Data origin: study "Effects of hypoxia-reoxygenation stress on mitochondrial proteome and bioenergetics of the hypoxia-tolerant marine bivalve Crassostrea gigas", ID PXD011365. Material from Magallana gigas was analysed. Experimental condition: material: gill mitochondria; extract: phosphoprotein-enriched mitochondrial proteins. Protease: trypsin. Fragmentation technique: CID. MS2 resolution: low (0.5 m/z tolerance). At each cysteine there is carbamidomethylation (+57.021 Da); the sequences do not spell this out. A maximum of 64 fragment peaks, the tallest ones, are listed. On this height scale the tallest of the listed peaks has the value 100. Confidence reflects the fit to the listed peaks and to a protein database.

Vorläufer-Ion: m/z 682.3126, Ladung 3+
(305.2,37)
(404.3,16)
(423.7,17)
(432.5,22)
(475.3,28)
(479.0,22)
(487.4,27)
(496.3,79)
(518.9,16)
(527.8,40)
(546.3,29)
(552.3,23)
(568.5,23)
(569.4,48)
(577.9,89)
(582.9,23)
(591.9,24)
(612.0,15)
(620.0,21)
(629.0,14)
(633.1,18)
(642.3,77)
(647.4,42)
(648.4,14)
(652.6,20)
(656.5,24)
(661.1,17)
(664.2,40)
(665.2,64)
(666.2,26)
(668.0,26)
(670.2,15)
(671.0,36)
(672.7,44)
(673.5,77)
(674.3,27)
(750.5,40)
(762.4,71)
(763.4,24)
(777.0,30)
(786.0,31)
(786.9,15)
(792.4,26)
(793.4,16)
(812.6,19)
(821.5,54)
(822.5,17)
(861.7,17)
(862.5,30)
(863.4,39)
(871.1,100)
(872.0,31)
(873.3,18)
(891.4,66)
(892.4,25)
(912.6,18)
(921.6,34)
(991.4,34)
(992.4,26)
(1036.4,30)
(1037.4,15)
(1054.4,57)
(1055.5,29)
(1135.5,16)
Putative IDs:
* DYRNDQAQYEDTAAVTGK (prob. 99%)
Modifications: none
Molecular formula: C85H129N25O34
Calculated mass: 2043.9134 Da
Precursor mass error: +1.3 ppm
Bond coverage: 12 of 17
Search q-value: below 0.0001
Precursor neutral mass: 2043.916 Da
Marked peaks:
y3 305.2
y4 404.3
y5 475.3
y6 546.3
y7 647.4
y8 762.4
y9 891.4
y10 1054.4
y10++ 527.8
y11++ 591.9
b5 664.2
b6 792.4
b7 863.4
b7++ 432.5
b8 991.4
b8++ 496.3
b9++ 577.9
b10++ 642.3
b12++ 750.5
b13++ 786.0
b14++ 821.5
b15++ 871.1
b16++ 921.6
y10-H2O++ 518.9
y11-H2O++ 582.9
b14-H2O++ 812.6
b16-H2O++ 912.6
y7 M+1 648.4
y8 M+1 763.4
b6 M+1 793.4
y9 M+1 892.4
b8 M+1 992.4
y10 M+1 1055.5